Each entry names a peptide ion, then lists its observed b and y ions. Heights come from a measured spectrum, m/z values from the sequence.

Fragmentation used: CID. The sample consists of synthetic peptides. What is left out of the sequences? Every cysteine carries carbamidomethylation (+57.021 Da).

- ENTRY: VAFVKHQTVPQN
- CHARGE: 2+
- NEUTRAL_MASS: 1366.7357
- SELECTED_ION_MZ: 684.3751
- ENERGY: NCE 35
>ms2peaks
261.119 = 1 (y2)
318.181 = 3 (b3)
358.172 = 70 (y3)
417.250 = 2 (b4)
457.241 = 4 (y4)
476.254 = 2 (y8^2+)
505.793 = 2 (b9^2+)
525.788 = 4 (y9^2+)
545.345 = 2 (b5)
554.319 = 2 (b10^2+)
558.288 = 2 (y5)
599.322 = 5 (y10^2+)
618.348 = 16 (b11^2+)
634.841 = 1 (y11^2+)
810.462 = 3 (b7)
823.406 = 4 (y7)
911.510 = 5 (b8)
951.501 = 3 (y8)
1010.578 = 100 (b9)
1050.569 = 2 (y9)
1107.631 = 2 (b10)

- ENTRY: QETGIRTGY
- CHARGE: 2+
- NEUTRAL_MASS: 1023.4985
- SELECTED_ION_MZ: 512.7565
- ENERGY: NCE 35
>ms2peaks
182.081 = 8 (y1)
239.103 = 4 (y2)
258.108 = 8 (b2)
340.150 = 8 (y3)
384.206 = 20 (y7^2+)
422.220 = 12 (b8^2+)
496.251 = 100 (y4)
609.336 = 8 (y5)
666.357 = 12 (y6)
767.405 = 20 (y7)

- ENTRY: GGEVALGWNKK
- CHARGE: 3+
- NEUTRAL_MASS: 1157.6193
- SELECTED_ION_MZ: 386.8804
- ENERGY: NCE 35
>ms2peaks
115.050 = 6 (b2)
147.113 = 1 (y1)
244.093 = 8 (b3)
316.679 = 5 (y5^2+)
343.161 = 18 (b4)
373.221 = 7 (y6^2+)
408.740 = 42 (y7^2+)
414.198 = 2 (b5)
458.274 = 100 (y8^2+)
522.795 = 70 (y9^2+)
551.306 = 8 (y10^2+)

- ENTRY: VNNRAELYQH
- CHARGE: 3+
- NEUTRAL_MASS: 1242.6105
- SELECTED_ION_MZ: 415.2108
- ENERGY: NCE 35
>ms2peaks
142.571 = 8 (y2^2+)
156.077 = 15 (y1)
214.119 = 12 (b2)
224.103 = 3 (y3^2+)
242.635 = 4 (b4^2+)
278.154 = 2 (b5^2+)
280.645 = 12 (y4^2+)
284.135 = 3 (y2)
328.162 = 20 (b3)
342.675 = 16 (b6^2+)
380.685 = 5 (y6^2+)
399.217 = 20 (b7^2+)
447.199 = 33 (y3)
458.735 = 3 (y7^2+)
480.749 = 3 (b8^2+)
484.263 = 3 (b4)
515.757 = 71 (y8^2+)
544.778 = 6 (b9^2+)
555.300 = 8 (b5)
560.283 = 25 (y4)
572.778 = 100 (y9^2+)
684.342 = 6 (b6)
689.325 = 4 (y5)
760.362 = 2 (y6)
797.426 = 2 (b7)

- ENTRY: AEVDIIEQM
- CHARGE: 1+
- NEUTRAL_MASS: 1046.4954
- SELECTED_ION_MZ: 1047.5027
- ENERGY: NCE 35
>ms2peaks
300.155 = 2 (b3)
407.159 = 3 (y3)
415.182 = 6 (b4)
520.244 = 15 (y4)
528.266 = 35 (b5)
633.328 = 5 (y5)
641.350 = 64 (b6)
748.355 = 5 (y6)
770.393 = 74 (b7)
847.423 = 7 (y7)
898.452 = 100 (b8)

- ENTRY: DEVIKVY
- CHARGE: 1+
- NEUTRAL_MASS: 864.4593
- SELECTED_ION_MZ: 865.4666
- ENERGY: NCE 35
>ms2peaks
245.077 = 2 (b2)
344.145 = 24 (b3)
409.245 = 8 (y3)
457.229 = 23 (b4)
522.329 = 5 (y4)
585.324 = 11 (b5)
621.397 = 2 (y5)
684.393 = 100 (b6)
750.440 = 6 (y6)

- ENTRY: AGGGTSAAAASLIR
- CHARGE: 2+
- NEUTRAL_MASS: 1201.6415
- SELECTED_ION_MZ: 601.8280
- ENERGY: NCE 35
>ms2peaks
175.119 = 2 (y1)
243.109 = 3 (b4)
288.203 = 13 (y2)
344.156 = 8 (b5)
401.287 = 22 (y3)
431.188 = 5 (b6)
480.777 = 2 (y10^2+)
488.319 = 58 (y4)
502.226 = 19 (b7)
509.288 = 2 (y11^2+)
537.799 = 13 (y12^2+)
559.356 = 59 (y5)
566.309 = 3 (y13^2+)
573.263 = 17 (b8)
630.393 = 68 (y6)
644.300 = 14 (b9)
701.430 = 100 (y7)
715.337 = 20 (b10)
772.468 = 40 (y8)
802.369 = 7 (b11)
859.500 = 57 (y9)
915.453 = 5 (b12)
960.547 = 9 (y10)
1017.569 = 1 (y11)
1028.537 = 11 (b13)

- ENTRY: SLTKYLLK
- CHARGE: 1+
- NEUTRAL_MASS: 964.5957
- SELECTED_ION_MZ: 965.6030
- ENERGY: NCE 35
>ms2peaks
302.171 = 2 (b3)
373.281 = 1 (y3)
430.266 = 5 (b4)
536.344 = 16 (y4)
593.329 = 24 (b5)
664.439 = 6 (y5)
706.413 = 44 (b6)
765.487 = 8 (y6)
819.497 = 100 (b7)

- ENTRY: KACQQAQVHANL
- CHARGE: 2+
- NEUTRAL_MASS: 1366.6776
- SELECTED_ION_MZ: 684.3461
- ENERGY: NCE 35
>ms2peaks
317.182 = 1 (y3)
341.188 = 2 (y6^2+)
360.170 = 2 (b3)
408.195 = 1 (b7^2+)
454.241 = 22 (y4)
457.729 = 1 (b8^2+)
488.229 = 3 (b4)
504.765 = 1 (y9^2+)
526.259 = 59 (b9^2+)
553.309 = 16 (y5)
561.777 = 54 (b10^2+)
584.780 = 3 (y10^2+)
616.287 = 3 (b5)
618.799 = 100 (b11^2+)
620.299 = 25 (y11^2+)
752.405 = 8 (y7)
815.383 = 12 (b7)
880.464 = 3 (y8)
914.451 = 47 (b8)
1008.522 = 2 (y9)
1051.510 = 10 (b9)
1122.547 = 2 (b10)
1168.553 = 3 (y10)
1239.590 = 6 (y11)

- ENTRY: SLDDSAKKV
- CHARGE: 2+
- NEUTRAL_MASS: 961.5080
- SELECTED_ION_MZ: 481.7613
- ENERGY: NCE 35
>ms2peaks
201.123 = 35 (b2)
246.181 = 17 (y2)
266.676 = 2 (y5^2+)
316.150 = 21 (b3)
324.190 = 4 (y6^2+)
359.174 = 1 (b7^2+)
374.276 = 6 (y3)
381.703 = 50 (y7^2+)
423.222 = 10 (b8^2+)
431.177 = 13 (b4)
438.245 = 20 (y8^2+)
445.313 = 8 (y4)
518.209 = 4 (b5)
532.345 = 29 (y5)
589.246 = 7 (b6)
647.372 = 36 (y6)
717.341 = 6 (b7)
762.399 = 100 (y7)
845.436 = 12 (b8)

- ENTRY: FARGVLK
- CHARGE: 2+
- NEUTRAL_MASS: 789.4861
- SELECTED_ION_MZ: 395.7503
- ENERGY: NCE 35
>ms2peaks
147.113 = 19 (y1)
260.197 = 8 (y2)
322.698 = 3 (b6^2+)
375.214 = 3 (b3)
416.287 = 2 (y4)
531.304 = 26 (b5)
572.388 = 3 (y5)
643.425 = 3 (y6)
644.388 = 100 (b6)